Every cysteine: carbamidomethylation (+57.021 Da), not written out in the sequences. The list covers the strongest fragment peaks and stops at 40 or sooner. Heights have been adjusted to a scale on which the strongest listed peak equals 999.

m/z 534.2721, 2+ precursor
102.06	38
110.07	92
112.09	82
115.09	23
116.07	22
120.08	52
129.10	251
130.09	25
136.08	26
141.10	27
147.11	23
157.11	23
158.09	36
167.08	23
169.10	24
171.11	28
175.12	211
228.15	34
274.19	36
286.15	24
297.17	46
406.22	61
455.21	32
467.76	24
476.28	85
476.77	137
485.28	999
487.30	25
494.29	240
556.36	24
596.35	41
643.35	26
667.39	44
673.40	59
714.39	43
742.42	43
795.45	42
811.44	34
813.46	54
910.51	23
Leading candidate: RAS(ph)SVLAQR (almost certain)
Modifications: phosphorylation on S3
Elemental formula: C40H75N16O16P
Precursor mass error: +1.1 ppm
Intensity explained: 55%
Bond coverage: 4 of 8
Protein: Etoposide-induced protein 2.4 homolog (EI24, O14681)
Annotation:
* 112.09 = imm(R-NH3)
* 157.11 = y1-H2O
* 158.09 = y1-NH3
* 175.12 = y1
* 228.15 = b2
* 286.15 = y2-NH3
* 297.17 = b3-H3PO4
* 485.28 = precursor-H3PO4²⁺
* 487.30 = y4
* 596.35 = b6-H3PO4
* 667.39 = b7-H3PO4
* 673.40 = y6
* 742.42 = y7-H3PO4
* 795.45 = b8-H3PO4
* 813.46 = y8-H3PO4

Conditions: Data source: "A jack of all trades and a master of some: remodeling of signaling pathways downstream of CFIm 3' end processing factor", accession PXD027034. Biological source: Homo sapiens. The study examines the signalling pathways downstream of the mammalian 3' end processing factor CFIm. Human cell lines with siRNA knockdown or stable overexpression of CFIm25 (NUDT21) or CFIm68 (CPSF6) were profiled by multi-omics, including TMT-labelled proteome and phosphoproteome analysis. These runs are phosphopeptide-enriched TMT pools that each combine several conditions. Sample details: material: cultured cells (cell line). Spectra from Q Exactive HF.